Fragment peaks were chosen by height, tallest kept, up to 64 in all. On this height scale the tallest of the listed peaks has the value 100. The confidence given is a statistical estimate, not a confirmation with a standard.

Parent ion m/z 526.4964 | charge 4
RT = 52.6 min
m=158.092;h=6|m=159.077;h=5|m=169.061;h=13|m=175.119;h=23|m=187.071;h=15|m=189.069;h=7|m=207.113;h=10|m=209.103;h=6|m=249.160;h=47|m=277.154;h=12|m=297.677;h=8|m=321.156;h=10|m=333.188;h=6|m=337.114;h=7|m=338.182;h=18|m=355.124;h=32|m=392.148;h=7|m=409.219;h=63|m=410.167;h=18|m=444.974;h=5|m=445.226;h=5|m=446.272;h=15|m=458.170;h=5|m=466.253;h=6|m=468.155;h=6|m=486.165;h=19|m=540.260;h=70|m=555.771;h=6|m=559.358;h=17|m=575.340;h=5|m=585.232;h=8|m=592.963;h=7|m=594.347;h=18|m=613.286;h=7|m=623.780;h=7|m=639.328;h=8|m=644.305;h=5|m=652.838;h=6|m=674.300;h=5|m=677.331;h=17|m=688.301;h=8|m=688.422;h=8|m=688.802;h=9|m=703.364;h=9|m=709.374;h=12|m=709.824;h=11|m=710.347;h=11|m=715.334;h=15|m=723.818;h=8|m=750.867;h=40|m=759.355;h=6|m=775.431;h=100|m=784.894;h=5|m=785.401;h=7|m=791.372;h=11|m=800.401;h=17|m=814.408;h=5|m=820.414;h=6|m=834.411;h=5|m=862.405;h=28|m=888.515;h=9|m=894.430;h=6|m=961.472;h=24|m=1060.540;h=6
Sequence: EGEGMVFKDRDEAVMAYR (prob. 99%)
Intensity explained: 46%
Cleavages seen: 12 of 17
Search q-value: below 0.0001
From protein: DNA-directed RNA polymerase subunit beta' (rpoC, Q8DS47)
Species: Streptococcus mutans
Identified fragments: 158.092 -> y1-NH3, 159.077 -> a2, 169.061 -> b2-H2O, 175.119 -> y1, 187.071 -> b2, 189.069 -> int(GM), 321.156 -> y2-NH3, 338.182 -> y2, 355.124 -> b4-H2O, 409.219 -> y3, 486.165 -> b5-H2O, 540.260 -> y4, 555.771 -> y9++, 585.232 -> b6-H2O, 613.286 -> y10++, 623.780 -> b11-H2O++, 639.328 -> y5, 677.331 -> y11++, 688.301 -> b12-H2O++, 688.802 -> b12-H2O++ isotope, 723.818 -> b13-H2O++, 750.867 -> y12++, 800.401 -> y13++, 894.430 -> y15++
Further peaks fit a co-eluting peptide: YLSEIISAR (2+, m/z 526.29): 277.154 -> b2, 333.188 -> y3, 446.272 -> y4, 559.358 -> y5, 775.431 -> y7, 888.515 -> y8

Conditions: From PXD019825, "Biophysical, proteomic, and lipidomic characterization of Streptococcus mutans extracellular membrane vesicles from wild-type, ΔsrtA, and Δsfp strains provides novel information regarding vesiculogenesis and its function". Sample species: Streptococcus mutans serotype C. Sample details: material: cytoplasmic membrane; medium: Terleckyj defined medium; genotype: srtA deletion. enzyme=trypsin. Acquired on Q Exactive HF.